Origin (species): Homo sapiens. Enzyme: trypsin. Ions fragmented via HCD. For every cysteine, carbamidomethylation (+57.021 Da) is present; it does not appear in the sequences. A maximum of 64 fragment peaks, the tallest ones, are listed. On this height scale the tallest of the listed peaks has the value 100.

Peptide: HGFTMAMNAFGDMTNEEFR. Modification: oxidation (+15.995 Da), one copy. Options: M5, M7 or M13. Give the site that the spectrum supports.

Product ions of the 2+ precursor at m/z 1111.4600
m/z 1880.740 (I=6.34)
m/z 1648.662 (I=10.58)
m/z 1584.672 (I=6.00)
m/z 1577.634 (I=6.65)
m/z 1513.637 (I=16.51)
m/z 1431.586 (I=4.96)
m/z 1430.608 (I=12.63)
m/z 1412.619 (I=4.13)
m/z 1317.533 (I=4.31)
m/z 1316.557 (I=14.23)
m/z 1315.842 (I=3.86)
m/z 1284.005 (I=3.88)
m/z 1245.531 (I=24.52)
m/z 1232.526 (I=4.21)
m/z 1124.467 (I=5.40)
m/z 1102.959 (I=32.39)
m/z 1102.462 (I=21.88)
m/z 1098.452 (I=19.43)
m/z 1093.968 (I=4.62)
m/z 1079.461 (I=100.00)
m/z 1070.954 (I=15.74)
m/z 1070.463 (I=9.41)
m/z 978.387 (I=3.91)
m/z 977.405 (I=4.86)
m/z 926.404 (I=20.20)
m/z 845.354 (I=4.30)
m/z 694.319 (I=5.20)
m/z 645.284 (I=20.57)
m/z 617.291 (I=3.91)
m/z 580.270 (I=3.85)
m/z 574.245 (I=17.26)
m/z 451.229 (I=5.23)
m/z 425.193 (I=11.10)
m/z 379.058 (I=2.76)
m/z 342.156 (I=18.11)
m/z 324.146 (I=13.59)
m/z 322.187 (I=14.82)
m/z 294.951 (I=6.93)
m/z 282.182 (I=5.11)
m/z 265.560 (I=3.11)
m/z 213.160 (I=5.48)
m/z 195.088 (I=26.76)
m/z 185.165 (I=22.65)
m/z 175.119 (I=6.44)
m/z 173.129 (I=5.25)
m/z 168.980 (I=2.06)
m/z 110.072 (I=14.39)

Site assignment: M7 (HGFTMAM(ox)NAFGDMTNEEFR). The assignment to M7 agrees with b5+ at 574.245, b6+ at 645.284 and y14+ at 1648.662, while the assignment to M5 does not. The modification must be on M7, not on M13, to fit y7+ at 926.404, y9+ at 1098.452 and y10+ at 1245.531.

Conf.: secure
Fragment matches: parent-CH4SO++ at 1079.461, parent-NH3++ at 1102.959, b2+ at 195.088, y10+ at 1245.531, parent-H2O++ at 1102.462, b6+ at 645.284, y7+ at 926.404, y9+ at 1098.452, b3+ at 342.156, b5+ at 574.245, y13-CH4SO+ at 1513.637, y2+ at 322.187, Imm-H at 110.072, y11+ at 1316.557, b3-H2O+ at 324.146, y12+ at 1430.608, b4-H2O+ at 425.193, y14+ at 1648.662, y13+ at 1577.634, y1+ at 175.119, y16+ at 1880.740, y14-CH4SO+ at 1584.672, b10+ at 1124.467, y3+ at 451.229, y5+ at 694.319, b9+ at 977.405, y4+ at 580.270